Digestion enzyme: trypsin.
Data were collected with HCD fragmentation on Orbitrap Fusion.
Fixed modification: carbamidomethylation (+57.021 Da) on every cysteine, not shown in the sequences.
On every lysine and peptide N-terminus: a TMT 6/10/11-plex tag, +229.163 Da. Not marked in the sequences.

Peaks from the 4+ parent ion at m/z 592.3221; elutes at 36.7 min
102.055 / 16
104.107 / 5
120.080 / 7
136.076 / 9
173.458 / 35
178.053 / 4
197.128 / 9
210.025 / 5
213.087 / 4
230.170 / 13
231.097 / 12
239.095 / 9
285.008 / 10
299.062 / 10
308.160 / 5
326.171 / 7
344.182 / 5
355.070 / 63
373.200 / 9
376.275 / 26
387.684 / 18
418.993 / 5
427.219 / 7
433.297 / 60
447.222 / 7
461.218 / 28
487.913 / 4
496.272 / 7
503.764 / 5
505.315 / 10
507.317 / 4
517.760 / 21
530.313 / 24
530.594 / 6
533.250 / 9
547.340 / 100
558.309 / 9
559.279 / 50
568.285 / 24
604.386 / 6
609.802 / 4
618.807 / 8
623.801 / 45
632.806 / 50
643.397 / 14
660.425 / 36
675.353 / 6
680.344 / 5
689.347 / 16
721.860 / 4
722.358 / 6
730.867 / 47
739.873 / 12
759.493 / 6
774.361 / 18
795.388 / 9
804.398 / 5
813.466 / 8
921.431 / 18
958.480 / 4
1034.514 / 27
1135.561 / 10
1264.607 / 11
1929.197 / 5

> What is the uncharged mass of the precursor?
Computed: 2365.259 Da. Method: (m/z − 1.00728) × 4.

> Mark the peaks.
102.055 is Imm-E, 120.080 is Imm-F, 136.076 is Imm-Y, 213.087 is int. TE-H2O, 230.170 is intact tag, 231.097 is int. TE, 326.171 is int. LTE-H2O, 344.182 is int. LTE, 376.275 is y1, 387.684 is b4(2+), 433.297 is y2, 461.218 is b5(2+), 496.272 is b2, 517.760 is b6(2+), 530.313 is y3-NH3, 547.340 is y3, 559.279 is b7-H2O(2+), 568.285 is b7(2+), 623.801 is b8-H2O(2+), 632.806 is b8(2+), 643.397 is y4-NH3, 660.425 is y4, 680.344 is b9-H2O(2+), 689.347 is b9(2+), 730.867 is b10-H2O(2+), 739.873 is b10(2+), 759.493 is y5, 774.361 is b4, 795.388 is b11-H2O(2+), 804.398 is b11(2+), 921.431 is b5, 958.480 is b14-H2O(2+), 1034.514 is b6, 1135.561 is b7, 1264.607 is b8

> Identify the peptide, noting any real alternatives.
EHYDFLTELTEVLNGK
Match confidence: confident

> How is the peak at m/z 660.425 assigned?
Ion: y4. m/z: 660.425. Corresponds to the last 4 residues (LNGK), charge 1+.

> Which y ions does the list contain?
y1, y2, y3, y4 and y5.

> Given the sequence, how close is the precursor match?
The calculated value is m/z 592.3216, and the resulting error is +0.9 ppm.

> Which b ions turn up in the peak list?
b2, b4, b5, b6, b7, b8, b9, b10 and b11.